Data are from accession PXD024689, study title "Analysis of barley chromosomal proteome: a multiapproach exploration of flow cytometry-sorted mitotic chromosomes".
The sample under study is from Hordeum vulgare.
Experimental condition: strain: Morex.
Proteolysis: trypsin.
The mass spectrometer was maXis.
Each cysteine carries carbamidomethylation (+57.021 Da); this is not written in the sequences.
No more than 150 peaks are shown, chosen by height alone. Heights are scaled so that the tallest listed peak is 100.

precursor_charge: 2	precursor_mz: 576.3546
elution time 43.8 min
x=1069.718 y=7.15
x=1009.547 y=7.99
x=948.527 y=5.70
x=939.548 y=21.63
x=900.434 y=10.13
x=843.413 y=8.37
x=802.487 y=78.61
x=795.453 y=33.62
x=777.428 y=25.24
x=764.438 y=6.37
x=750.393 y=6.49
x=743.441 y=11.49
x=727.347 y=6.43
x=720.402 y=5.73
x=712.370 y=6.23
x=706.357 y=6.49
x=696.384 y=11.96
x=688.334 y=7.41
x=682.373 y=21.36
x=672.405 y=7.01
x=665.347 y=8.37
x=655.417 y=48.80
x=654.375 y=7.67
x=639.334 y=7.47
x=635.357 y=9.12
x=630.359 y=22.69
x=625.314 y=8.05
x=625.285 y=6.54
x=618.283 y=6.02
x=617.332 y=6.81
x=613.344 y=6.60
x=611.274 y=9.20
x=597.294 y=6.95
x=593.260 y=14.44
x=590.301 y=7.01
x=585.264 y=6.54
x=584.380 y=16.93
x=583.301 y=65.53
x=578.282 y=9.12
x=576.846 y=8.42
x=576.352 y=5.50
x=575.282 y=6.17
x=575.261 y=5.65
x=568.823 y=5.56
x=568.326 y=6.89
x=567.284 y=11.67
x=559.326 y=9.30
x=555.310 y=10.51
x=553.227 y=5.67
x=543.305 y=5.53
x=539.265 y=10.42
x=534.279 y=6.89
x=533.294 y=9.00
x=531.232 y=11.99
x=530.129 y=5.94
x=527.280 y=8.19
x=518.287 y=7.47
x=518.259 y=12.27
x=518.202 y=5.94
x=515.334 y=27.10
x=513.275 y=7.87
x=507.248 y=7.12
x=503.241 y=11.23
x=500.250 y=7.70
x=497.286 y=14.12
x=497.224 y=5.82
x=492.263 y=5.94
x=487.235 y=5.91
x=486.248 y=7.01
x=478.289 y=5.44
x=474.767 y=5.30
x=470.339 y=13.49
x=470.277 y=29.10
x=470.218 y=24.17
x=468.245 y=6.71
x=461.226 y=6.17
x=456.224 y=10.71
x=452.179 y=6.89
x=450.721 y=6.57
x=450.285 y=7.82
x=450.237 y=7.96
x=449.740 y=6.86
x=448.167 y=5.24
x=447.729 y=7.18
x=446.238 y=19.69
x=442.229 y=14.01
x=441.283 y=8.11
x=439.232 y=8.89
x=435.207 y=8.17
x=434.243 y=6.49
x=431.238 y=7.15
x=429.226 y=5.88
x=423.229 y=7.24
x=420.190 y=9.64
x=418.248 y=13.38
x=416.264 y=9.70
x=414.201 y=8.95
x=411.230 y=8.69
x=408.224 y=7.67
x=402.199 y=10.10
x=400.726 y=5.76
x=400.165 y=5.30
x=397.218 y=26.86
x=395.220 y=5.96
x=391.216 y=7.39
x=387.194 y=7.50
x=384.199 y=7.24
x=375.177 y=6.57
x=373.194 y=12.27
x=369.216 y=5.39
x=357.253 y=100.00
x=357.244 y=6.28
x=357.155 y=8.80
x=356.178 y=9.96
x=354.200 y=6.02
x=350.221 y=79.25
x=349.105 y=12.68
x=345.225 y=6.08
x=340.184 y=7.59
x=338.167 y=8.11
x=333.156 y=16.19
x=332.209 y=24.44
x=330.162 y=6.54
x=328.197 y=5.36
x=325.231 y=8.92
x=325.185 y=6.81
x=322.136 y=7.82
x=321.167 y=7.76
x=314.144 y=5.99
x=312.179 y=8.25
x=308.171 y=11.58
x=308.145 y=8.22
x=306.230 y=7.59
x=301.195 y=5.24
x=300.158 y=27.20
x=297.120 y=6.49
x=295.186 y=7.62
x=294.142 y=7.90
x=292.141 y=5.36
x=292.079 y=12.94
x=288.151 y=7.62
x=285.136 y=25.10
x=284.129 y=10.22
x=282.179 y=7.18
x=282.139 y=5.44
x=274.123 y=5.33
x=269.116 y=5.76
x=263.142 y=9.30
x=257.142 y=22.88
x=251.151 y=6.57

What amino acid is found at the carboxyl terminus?
That is lysine (K).

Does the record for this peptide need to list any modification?
No, none.

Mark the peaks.
357.253 -> y3+, 470.339 -> y4+, 584.380 -> y5+, 655.417 -> y6+, 802.487 -> y7+, 939.548 -> y8+, 470.277 -> y8++, 350.221 -> b3+, 497.286 -> b4+, 568.326 -> b5+, 682.373 -> b6+, 795.453 -> b7+, 332.209 -> b3-H2O+, 665.347 -> b6-NH3+, 654.375 -> a6+, 576.352 -> precursor++, 333.156 -> internal FAN, 470.218 -> internal HFAN

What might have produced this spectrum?
VLHFANLPIK, secure, 99%